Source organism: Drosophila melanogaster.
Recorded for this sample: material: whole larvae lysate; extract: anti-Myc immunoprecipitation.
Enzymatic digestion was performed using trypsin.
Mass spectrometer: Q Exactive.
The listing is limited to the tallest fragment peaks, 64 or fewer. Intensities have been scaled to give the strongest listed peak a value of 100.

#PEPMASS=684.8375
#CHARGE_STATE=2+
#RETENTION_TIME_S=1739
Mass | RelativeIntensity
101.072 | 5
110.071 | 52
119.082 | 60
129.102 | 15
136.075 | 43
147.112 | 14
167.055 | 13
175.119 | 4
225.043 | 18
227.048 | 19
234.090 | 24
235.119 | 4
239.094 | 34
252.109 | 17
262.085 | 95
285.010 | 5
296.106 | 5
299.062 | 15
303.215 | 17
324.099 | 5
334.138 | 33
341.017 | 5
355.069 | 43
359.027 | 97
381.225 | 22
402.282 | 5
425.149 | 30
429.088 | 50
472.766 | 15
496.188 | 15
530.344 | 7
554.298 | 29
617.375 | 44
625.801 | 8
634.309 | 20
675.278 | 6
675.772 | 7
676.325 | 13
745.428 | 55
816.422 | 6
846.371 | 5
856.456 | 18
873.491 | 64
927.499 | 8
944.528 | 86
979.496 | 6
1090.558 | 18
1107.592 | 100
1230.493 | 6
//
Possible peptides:
- TC(cam)YAQQSQVRK [firm]
Modified residues: carbamidomethylation on C2 | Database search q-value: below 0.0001 | Protein: Small ribosomal subunit protein eS1 (RpS3A, P55830) | Neutral mass: 1367.660 Da | Residues the ladder does not order: none
Explained peaks: y1 at 147.11, y2 at 303.22, y3 at 402.28, y4 at 530.34, y5 at 617.38, y6 at 745.43, y7 at 873.49, y8 at 944.53, y8^2 at 472.77, y9 at 1107.59, y9^2 at 554.30, y10^2 at 634.31, b2 at 262.09, b3 at 425.15, b4 at 496.19, y1-H2O at 129.10, y7-NH3 at 856.46, y8-NH3 at 927.50, y9-NH3 at 1090.56, y10-NH3^2 at 625.80, a2 at 234.09, precursor-NH3^2 at 676.33, int(C(cam)Y-CO) at 296.11, int(C(cam)Y) at 324.10, Imm-Q at 101.07, Imm-Y at 136.08